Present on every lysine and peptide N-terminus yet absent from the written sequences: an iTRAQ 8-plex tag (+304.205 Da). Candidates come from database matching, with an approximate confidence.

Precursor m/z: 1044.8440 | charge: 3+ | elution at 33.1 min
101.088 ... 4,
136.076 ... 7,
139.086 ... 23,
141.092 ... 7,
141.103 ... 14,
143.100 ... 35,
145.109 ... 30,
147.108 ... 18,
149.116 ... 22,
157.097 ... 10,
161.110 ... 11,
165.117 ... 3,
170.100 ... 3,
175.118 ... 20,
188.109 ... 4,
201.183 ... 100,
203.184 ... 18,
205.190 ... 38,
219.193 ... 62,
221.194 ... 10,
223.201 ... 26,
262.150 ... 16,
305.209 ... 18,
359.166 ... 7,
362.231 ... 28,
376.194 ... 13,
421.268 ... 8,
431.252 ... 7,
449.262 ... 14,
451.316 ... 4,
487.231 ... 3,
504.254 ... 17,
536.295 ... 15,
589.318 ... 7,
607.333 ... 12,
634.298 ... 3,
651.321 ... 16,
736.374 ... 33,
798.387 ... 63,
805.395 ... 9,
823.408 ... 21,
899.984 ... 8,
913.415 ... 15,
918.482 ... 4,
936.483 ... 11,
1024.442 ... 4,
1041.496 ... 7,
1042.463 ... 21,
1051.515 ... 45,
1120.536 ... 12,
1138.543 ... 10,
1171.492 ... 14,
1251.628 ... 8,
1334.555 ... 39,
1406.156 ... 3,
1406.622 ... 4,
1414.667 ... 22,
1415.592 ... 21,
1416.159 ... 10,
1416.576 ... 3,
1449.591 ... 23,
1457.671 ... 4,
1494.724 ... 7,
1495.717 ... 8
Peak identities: y(1) +R = 175.118; y(2) +S = 262.150; y(3) +N = 376.194; y(4) +Q = 504.254; y(5) +F = 651.321; y(6) +F = 798.387; y(7) +D = 913.415; y(8) +E = 1042.463; y(9) +E = 1171.492; y(10) +Y = 1334.555; y(11) +D = 1449.591; y(14) 2+ +SIK = 1041.496; b(1) +G = 362.231; b(2) +S = 449.262; b(3) +S = 536.295; b(4) +A = 607.333; b(5) +E = 736.374; b(6) +S = 823.408; b(7) +I = 936.483; b(8) +D = 1051.515; b(9) +S = 1138.543; b(10) +I = 1251.628; b(12) 2+ +KD = 899.984; y(3)-NH3 = 359.166; y(4)-NH3 = 487.231; y(5)-NH3 = 634.298; y(8)-H2O = 1024.442; b(2)-H2O = 431.252; b(4)-H2O = 589.318; b(6)-H2O = 805.395; b(7)-H2O = 918.482; b(9)-H2O = 1120.536; a(2) = 421.268; imm(Y) = 136.076; tag ion = 305.209
Candidate peptides:
1) GSSAESIDSIKDYEEDFFQNSR [confident, 99%]
Mods: only the fixed ones | Formula: C121[13C]14H206N34[15N]2O49 | Theoretical neutral mass: 3131.5145 Da | Precursor mass error: -1.4 ppm | Backbone bonds with an ion: 21 of 21 | Observed mass: 3131.510 Da

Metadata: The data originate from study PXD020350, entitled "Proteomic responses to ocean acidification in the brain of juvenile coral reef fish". Origin (species): Acanthochromis polyacanthus. Sample conditions: material: whole brain; time: juvenile, 5 weeks old; extract: protein, tryptic peptides, SCX fractionated; mixed channels: control and elevated CO2 (short-term, long-term, inter-generational) for sensitive and tolerant parental phenotypes. Digestion enzyme: trypsin. MS/MS acquired on Q Exactive HF.